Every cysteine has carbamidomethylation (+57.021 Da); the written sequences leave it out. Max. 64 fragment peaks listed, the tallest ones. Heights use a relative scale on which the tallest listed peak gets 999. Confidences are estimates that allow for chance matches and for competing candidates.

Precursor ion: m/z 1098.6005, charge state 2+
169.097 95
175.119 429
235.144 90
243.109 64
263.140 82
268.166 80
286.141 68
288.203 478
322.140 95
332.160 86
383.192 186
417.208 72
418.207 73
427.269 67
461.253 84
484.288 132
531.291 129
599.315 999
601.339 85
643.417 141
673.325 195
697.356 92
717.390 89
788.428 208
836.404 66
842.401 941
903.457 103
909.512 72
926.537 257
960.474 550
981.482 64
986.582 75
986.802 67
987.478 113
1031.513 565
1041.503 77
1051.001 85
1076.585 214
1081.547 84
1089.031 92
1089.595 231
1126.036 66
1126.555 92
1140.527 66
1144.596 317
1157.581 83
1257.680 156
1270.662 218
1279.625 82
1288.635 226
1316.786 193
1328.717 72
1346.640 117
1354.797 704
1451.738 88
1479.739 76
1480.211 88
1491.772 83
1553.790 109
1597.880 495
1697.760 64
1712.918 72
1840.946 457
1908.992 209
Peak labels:
599.32	b5
842.40	b8
1354.80	y12
1597.88	y15
288.20	y2
175.12	y1
926.54	y8
1089.60	precursor-H2O(2+)
1270.66	b12
1908.99	b18
643.42	y5
484.29	b4
1553.79	b15
1157.58	b11
268.17	int LPG
909.51	y8-NH3
1712.92	y16
ID: VRVEDAGDTTLLPGELIELR
Conf.: very likely
Alternatives: n/a
Modifications: none | Molecular formula: C95H162N26O33 | Calculated monoisotopic mass: 2195.1798 Da | Precursor error: +3.0 ppm | Bond coverage: 8 of 19 | Order taken from the database: V1-E4, A6-D8, T9-L11, P13-E15, L16-E18

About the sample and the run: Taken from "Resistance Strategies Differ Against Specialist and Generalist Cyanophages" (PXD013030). Sample conditions: organism: Synechococcus; treatment: cyanophage infection. Digestion enzyme: trypsin. Spectra were acquired by HCD fragmentation; the instrument was Q Exactive.